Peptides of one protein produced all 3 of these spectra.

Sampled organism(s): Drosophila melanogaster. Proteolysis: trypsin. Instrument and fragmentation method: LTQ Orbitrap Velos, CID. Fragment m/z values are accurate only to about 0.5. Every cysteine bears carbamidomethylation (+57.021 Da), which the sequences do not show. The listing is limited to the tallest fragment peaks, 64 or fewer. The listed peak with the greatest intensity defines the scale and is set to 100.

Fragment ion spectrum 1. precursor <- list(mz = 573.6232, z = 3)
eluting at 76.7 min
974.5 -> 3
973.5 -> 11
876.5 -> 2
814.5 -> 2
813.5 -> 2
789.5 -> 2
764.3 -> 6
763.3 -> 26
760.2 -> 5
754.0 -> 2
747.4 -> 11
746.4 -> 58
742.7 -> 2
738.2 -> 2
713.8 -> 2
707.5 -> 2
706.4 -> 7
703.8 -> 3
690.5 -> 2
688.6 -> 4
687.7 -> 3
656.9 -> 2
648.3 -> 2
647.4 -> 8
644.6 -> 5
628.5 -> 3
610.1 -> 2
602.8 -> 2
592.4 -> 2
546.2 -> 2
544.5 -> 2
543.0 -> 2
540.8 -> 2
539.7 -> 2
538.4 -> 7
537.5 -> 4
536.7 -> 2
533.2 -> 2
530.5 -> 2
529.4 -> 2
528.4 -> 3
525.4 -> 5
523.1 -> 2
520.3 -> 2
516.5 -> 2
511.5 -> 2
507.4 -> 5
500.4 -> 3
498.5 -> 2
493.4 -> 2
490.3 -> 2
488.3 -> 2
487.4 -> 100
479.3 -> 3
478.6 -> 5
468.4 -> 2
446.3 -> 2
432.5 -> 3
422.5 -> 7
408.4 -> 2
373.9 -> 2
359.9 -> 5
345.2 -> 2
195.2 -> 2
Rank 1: LRDDFVPLGNCSPTK
P(correct): 99%
Fragment matches:
974.5 -> 3 = y9 isotope
973.5 -> 11 = y9
876.5 -> 2 = y8
814.5 -> 2 = ?
813.5 -> 2 = ?
789.5 -> 2 = ?
764.3 -> 6 = y7 isotope
763.3 -> 26 = y7
760.2 -> 5 = ?
754.0 -> 2 = ?
747.4 -> 11 = b6 isotope
746.4 -> 58 = b6
742.7 -> 2 = ?
738.2 -> 2 = ?
713.8 -> 2 = ?
707.5 -> 2 = y6 isotope
706.4 -> 7 = y6
703.8 -> 3 = ?
690.5 -> 2 = ?
688.6 -> 4 = ?
687.7 -> 3 = ?
656.9 -> 2 = ?
648.3 -> 2 = b5 isotope
647.4 -> 8 = b5
644.6 -> 5 = b11++
628.5 -> 3 = ?
610.1 -> 2 = ?
602.8 -> 2 = ?
592.4 -> 2 = y5
546.2 -> 2 = ?
544.5 -> 2 = ?
543.0 -> 2 = ?
540.8 -> 2 = ?
539.7 -> 2 = ?
538.4 -> 7 = ?
537.5 -> 4 = ?
536.7 -> 2 = ?
533.2 -> 2 = ?
530.5 -> 2 = ?
529.4 -> 2 = ?
528.4 -> 3 = ?
525.4 -> 5 = ?
523.1 -> 2 = ?
520.3 -> 2 = ?
516.5 -> 2 = ?
511.5 -> 2 = ?
507.4 -> 5 = b9++
500.4 -> 3 = b4
498.5 -> 2 = ?
493.4 -> 2 = ?
490.3 -> 2 = ?
488.3 -> 2 = ?
487.4 -> 100 = y9++
479.3 -> 3 = ?
478.6 -> 5 = ?
468.4 -> 2 = ?
446.3 -> 2 = ?
432.5 -> 3 = y4
422.5 -> 7 = b7++
408.4 -> 2 = ?
373.9 -> 2 = ?
359.9 -> 5 = ?
345.2 -> 2 = ?
195.2 -> 2 = ?

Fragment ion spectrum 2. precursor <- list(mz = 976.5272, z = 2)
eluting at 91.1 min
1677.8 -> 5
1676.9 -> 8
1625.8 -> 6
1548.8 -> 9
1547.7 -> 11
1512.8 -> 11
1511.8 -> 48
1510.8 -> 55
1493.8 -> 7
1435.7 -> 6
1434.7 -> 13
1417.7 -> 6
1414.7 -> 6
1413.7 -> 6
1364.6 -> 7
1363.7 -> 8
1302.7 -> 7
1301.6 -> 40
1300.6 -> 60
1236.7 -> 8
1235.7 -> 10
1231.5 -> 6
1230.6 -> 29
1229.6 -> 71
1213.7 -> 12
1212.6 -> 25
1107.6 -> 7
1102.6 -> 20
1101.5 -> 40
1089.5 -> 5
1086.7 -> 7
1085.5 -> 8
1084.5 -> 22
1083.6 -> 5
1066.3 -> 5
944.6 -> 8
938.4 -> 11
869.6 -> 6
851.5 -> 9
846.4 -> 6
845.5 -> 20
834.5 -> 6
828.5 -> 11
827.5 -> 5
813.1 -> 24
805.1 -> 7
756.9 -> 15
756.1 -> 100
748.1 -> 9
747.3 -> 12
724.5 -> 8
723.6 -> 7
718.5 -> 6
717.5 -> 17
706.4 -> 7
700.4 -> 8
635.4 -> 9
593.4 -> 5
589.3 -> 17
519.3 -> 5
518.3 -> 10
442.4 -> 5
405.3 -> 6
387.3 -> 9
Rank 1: ITLNPLAQQQQQALEEK
P(correct): 99%
Fragment matches:
1677.8 -> 5 = b15 isotope
1676.9 -> 8 = b15
1625.8 -> 6 = ?
1548.8 -> 9 = b14 isotope
1547.7 -> 11 = b14
1512.8 -> 11 = ?
1511.8 -> 48 = y13 isotope
1510.8 -> 55 = y13
1493.8 -> 7 = y13-NH3
1435.7 -> 6 = b13 isotope
1434.7 -> 13 = b13
1417.7 -> 6 = b13-NH3
1414.7 -> 6 = y12 isotope
1413.7 -> 6 = y12
1364.6 -> 7 = b12 isotope
1363.7 -> 8 = b12
1302.7 -> 7 = ?
1301.6 -> 40 = y11 isotope
1300.6 -> 60 = y11
1236.7 -> 8 = b11 isotope
1235.7 -> 10 = b11
1231.5 -> 6 = ?
1230.6 -> 29 = y10 isotope
1229.6 -> 71 = y10
1213.7 -> 12 = y10-NH3 isotope
1212.6 -> 25 = y10-NH3
1107.6 -> 7 = b10
1102.6 -> 20 = y9 isotope
1101.5 -> 40 = y9
1089.5 -> 5 = b10-H2O
1086.7 -> 7 = ?
1085.5 -> 8 = y9-NH3 isotope
1084.5 -> 22 = y9-NH3
1083.6 -> 5 = y9-H2O
1066.3 -> 5 = ?
944.6 -> 8 = ?
938.4 -> 11 = ?
869.6 -> 6 = y15++
851.5 -> 9 = b8
846.4 -> 6 = y7 isotope
845.5 -> 20 = y7
834.5 -> 6 = b8-NH3
828.5 -> 11 = ?
827.5 -> 5 = y7-H2O
813.1 -> 24 = y14++
805.1 -> 7 = ?
756.9 -> 15 = ?
756.1 -> 100 = y13++
748.1 -> 9 = ?
747.3 -> 12 = ?
724.5 -> 8 = ?
723.6 -> 7 = b7
718.5 -> 6 = y6 isotope
717.5 -> 17 = y6
706.4 -> 7 = b7-NH3
700.4 -> 8 = y6-NH3
635.4 -> 9 = b6-NH3
593.4 -> 5 = ?
589.3 -> 17 = y5
519.3 -> 5 = ?
518.3 -> 10 = y4
442.4 -> 5 = b4
405.3 -> 6 = y3
387.3 -> 9 = ?

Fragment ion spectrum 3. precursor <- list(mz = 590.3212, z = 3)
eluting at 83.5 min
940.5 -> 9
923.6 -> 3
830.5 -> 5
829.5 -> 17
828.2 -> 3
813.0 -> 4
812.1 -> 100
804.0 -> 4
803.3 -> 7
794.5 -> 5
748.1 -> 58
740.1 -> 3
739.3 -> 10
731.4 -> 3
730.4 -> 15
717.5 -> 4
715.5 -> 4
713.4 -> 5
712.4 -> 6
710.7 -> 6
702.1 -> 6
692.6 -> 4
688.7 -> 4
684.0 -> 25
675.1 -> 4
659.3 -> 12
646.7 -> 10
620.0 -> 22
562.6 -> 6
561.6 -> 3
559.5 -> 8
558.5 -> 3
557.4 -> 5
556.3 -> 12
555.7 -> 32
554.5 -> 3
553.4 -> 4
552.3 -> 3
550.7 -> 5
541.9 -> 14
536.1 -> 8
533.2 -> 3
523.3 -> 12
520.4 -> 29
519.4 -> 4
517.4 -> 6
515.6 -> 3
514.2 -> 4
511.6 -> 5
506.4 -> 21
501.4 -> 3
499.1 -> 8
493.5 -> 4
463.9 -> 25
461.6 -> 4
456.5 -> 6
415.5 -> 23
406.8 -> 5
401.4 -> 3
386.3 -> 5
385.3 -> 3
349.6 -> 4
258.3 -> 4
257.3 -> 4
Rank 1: HIHITLNPLAQQQQQ
P(correct): 99%
Fragment matches:
940.5 -> 9 = y8
923.6 -> 3 = ?
830.5 -> 5 = b7 isotope
829.5 -> 17 = b7
828.2 -> 3 = ?
813.0 -> 4 = ?
812.1 -> 100 = b14++
804.0 -> 4 = ?
803.3 -> 7 = ?
794.5 -> 5 = ?
748.1 -> 58 = b13++
740.1 -> 3 = ?
739.3 -> 10 = b13-H2O++ or b13-NH3++
731.4 -> 3 = y6 isotope
730.4 -> 15 = y6
717.5 -> 4 = ?
715.5 -> 4 = b6
713.4 -> 5 = ?
712.4 -> 6 = ?
710.7 -> 6 = ?
702.1 -> 6 = ?
692.6 -> 4 = ?
688.7 -> 4 = ?
684.0 -> 25 = b12++
675.1 -> 4 = ?
659.3 -> 12 = y5
646.7 -> 10 = ?
620.0 -> 22 = b11++
562.6 -> 6 = ?
561.6 -> 3 = ?
559.5 -> 8 = ?
558.5 -> 3 = ?
557.4 -> 5 = ?
556.3 -> 12 = ?
555.7 -> 32 = b10++
554.5 -> 3 = ?
553.4 -> 4 = ?
552.3 -> 3 = ?
550.7 -> 5 = ?
541.9 -> 14 = b14+++
536.1 -> 8 = ?
533.2 -> 3 = ?
523.3 -> 12 = ?
520.4 -> 29 = b9++
519.4 -> 4 = ?
517.4 -> 6 = ?
515.6 -> 3 = ?
514.2 -> 4 = ?
511.6 -> 5 = ?
506.4 -> 21 = ?
501.4 -> 3 = b4
499.1 -> 8 = ?
493.5 -> 4 = ?
463.9 -> 25 = b8++
461.6 -> 4 = ?
456.5 -> 6 = ?
415.5 -> 23 = b7++
406.8 -> 5 = ?
401.4 -> 3 = ?
386.3 -> 5 = ?
385.3 -> 3 = ?
349.6 -> 4 = ?
258.3 -> 4 = ?
257.3 -> 4 = ?

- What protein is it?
  Interference hedgehog (ihog, Q9VM64).

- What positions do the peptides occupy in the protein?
  LRDDFVPLGNCSPTK (750-764), HIHITLNPLAQQQQQ (771-785), ITLNPLAQQQQQALEEK (774-790).

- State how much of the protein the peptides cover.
  35 of 886 residues covered (4%).